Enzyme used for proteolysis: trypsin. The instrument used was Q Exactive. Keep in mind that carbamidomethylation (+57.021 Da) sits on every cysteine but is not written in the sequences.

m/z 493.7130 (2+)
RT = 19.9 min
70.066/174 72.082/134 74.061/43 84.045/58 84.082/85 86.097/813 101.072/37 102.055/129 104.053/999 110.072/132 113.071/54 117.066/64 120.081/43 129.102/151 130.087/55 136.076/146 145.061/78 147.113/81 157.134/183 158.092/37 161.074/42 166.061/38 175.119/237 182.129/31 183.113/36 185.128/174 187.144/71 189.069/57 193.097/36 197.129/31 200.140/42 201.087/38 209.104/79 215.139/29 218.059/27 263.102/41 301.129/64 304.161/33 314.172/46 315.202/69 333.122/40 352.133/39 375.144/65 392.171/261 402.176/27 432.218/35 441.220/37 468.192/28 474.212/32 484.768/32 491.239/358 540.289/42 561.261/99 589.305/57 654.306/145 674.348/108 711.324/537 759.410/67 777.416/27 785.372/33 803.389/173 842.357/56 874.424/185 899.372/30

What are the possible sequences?
SGMGYVGCR (confidence 0.99)

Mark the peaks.
104.053 = imm M, 711.324 = y6, 491.239 = y4, 392.171 = y3, 175.119 = y1, 136.076 = imm Y, 654.306 = y5, 72.082 = imm V, 145.061 = b2, 375.144 = y3-NH3, 117.066 = a2, 189.069 = int GM, 842.357 = y7, 161.074 = int GM-CO, 333.122 = b4, 352.133 = int MGY, 158.092 = y1-NH3, 474.212 = y4-NH3, 218.059 = int GC
Probably mixed in: IAELEQER, charge 2, m/z 494.26; its peaks: 185.128 = b2, 304.161 = y2, 314.172 = b3, 432.218 = y3, 561.261 = y4, 674.348 = y5, 803.389 = y6, 874.424 = y7